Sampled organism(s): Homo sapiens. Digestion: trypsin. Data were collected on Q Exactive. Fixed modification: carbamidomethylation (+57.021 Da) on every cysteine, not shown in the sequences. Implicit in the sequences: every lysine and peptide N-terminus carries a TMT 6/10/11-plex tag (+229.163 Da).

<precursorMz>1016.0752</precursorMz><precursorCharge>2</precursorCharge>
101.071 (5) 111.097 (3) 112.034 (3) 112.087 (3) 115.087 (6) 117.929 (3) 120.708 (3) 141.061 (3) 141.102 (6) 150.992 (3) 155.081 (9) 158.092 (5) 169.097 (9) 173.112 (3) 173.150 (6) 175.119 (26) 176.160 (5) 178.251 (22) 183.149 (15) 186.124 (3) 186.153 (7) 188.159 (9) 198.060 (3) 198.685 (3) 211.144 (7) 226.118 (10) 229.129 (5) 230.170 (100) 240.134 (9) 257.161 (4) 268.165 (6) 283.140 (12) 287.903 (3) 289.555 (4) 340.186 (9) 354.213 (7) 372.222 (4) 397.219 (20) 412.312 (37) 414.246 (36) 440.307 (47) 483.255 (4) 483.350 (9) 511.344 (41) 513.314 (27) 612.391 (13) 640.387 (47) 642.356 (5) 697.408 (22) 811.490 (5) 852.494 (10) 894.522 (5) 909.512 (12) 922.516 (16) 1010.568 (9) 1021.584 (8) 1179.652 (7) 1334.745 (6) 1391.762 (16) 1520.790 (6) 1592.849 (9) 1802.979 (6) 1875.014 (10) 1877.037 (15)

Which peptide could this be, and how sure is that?
PLAEGPQVTGPIEVPAAR, 99%

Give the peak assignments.
imm(Q) at 101.07, imm(R-NH3) at 112.09, int. PA-CO at 141.10, int. GP at 155.08, y1-NH3 at 158.09, int. PA at 169.10, y1 at 175.12, int. PI-CO at 183.15, int. PI at 211.14, int. PQ at 226.12, y2-NH3 at 229.13, intact tag at 230.17, int. PAA at 240.13, int. GPI at 268.17, int. GPQ at 283.14, int. PIE at 340.19, y4-NH3 at 397.22, a2 at 412.31, y4 at 414.25, b2 at 440.31, int. PQVTG at 483.26, a3 at 483.35, b3 at 511.34, y5 at 513.31, a4 at 612.39, b4 at 640.39, y6 at 642.36, b5 at 697.41, y8 at 852.49, a7 at 894.52, y9 at 909.51, b7 at 922.52, y10 at 1010.57, b8 at 1021.58, b10 at 1179.65, y13 at 1334.75, y14 at 1391.76

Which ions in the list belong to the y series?
y1, y4, y5, y6, y8, y9, y10, y13 and y14.

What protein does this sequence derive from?
Cysteine-rich protein 2 (CRIP2, P52943), residues 80 to 97.

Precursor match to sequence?
Calculation gives m/z 1016.0754, hence an error of -0.2 ppm.